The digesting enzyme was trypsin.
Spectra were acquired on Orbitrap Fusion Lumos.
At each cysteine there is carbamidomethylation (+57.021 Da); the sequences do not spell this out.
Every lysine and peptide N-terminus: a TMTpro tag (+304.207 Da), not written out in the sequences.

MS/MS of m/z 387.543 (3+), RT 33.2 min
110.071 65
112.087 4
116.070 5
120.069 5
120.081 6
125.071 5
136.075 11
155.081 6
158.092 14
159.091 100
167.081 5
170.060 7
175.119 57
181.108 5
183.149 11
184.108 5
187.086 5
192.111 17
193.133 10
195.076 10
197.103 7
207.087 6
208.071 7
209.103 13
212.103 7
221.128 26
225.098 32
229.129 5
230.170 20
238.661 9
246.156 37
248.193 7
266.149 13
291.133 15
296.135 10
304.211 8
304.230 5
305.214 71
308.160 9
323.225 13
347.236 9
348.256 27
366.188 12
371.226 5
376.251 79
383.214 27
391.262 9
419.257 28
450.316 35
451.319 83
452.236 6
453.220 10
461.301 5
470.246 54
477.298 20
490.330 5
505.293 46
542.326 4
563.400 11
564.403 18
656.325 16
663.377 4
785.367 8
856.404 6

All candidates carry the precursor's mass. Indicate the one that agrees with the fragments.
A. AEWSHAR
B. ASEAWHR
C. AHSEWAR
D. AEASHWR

The answer is A, AEWSHAR. Matched b and y ion counts: 9 for A, 3 for B, 4 for C and 5 for D.

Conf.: secure
Annotated peaks: 175.119: y1+, 246.156: y2+, 383.214: y3+, 192.111: y3++, 470.246: y4+, 656.325: y5+, 785.367: y6+, 376.251: b1+, 505.293: b2+, 158.092: y1-NH3+, 229.129: y2-NH3+, 366.188: y3-NH3+, 452.236: y4-H2O+, 453.220: y4-NH3+, 348.256: a1+, 477.298: a2+, 663.377: a3+, 181.108: internal-HA-CO, 197.103: internal-SH-CO, 207.087: internal-SH-H2O, 209.103: internal-HA, 225.098: internal-SH, 296.135: internal-SHA, 110.071: imm(H), 112.087: imm(R-NH3), 159.091: imm(W), 305.214: cleaved tag